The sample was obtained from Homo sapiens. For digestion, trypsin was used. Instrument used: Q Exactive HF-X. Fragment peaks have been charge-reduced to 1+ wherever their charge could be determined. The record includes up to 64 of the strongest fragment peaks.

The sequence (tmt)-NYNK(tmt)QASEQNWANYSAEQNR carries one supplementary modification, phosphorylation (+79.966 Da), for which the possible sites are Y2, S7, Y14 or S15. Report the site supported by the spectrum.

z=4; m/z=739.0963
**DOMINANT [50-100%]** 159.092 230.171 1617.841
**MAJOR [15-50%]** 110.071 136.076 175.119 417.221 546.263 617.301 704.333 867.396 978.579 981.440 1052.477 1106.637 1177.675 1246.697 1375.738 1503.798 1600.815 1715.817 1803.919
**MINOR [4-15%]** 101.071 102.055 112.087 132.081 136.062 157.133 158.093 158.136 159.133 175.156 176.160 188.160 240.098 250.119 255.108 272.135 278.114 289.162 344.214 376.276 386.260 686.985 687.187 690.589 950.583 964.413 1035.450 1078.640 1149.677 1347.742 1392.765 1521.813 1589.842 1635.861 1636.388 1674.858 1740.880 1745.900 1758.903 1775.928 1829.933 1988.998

ion(s): b4 at 978.579, b5 at 1106.637 and b6 at 1177.675 | fits: S7 | does not fit: Y2. S7, not Y14, is consistent with y7 at 867.396, y8 at 981.440 and y9 at 1052.477. What is seen for y6 at 704.333, y7 at 867.396 and y8 at 981.440 fits S7 and does not fit S15. It is on S7, making the peptide (tmt)-NYNK(tmt)QAS(ph)EQNWANYSAEQNR.

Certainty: 0.99
Peak labels: 175.119 y1 +R; 289.162 y2 +N; 417.221 y3 +Q; 546.263 y4 +E; 617.301 y5 +A; 704.333 y6 +S; 867.396 y7 +Y; 981.440 y8 +N; 1052.477 y9 +A; 344.214 b1 +(tmt)-N; 978.579 b4 +YNK(tmt); 1106.637 b5 +Q; 1177.675 b6 +A; 1715.817 b10; 158.093 y1-NH3; 272.135 y2-NH3; 964.413 y8-NH3; 1035.450 y9-NH3; 1246.697 b7-H3PO4; 1375.738 b8-H3PO4; 1503.798 b9-H3PO4; 1617.841 b10-H3PO4; 1803.919 b11-H3PO4; 1988.998 b13-H3PO4; 950.583 a4; 1078.640 a5; 1149.677 a6; 250.119 internal YN-CO; 278.114 internal YN; 101.071 imm. Q; 102.055 imm. E; 112.087 imm. R-NH3; 136.076 imm. Y; 159.092 imm. W; 230.171 cleaved tag